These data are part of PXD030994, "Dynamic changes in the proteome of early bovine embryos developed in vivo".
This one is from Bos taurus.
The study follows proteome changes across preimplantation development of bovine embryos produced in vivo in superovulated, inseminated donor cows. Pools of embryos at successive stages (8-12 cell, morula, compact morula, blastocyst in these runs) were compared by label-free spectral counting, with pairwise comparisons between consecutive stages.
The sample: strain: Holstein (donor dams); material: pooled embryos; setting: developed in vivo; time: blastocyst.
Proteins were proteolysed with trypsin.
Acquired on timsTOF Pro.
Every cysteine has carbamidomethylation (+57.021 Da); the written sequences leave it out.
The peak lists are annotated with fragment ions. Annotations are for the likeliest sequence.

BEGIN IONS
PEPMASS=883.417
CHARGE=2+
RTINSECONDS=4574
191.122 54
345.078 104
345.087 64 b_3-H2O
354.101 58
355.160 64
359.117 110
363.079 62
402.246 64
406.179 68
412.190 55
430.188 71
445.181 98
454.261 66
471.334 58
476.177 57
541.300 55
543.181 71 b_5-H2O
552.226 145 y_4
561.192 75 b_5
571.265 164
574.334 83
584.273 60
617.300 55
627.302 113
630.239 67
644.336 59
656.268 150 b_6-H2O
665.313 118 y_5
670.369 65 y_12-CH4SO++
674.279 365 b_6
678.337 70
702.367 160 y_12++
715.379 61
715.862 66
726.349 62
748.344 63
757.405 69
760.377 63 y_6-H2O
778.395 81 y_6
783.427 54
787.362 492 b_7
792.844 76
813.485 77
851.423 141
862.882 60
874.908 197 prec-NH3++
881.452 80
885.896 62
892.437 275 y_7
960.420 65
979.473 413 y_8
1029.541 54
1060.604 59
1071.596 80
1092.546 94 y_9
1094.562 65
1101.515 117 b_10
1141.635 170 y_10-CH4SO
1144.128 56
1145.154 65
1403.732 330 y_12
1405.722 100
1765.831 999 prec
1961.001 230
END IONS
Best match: CSDPTLLSNLLEEM(ox)K
Certainty: high
Not ruled out: none
Modified residues: oxidation on M14; Calculated mass: 1764.8274 Da; Backbone bonds with an ion: 8 of 14; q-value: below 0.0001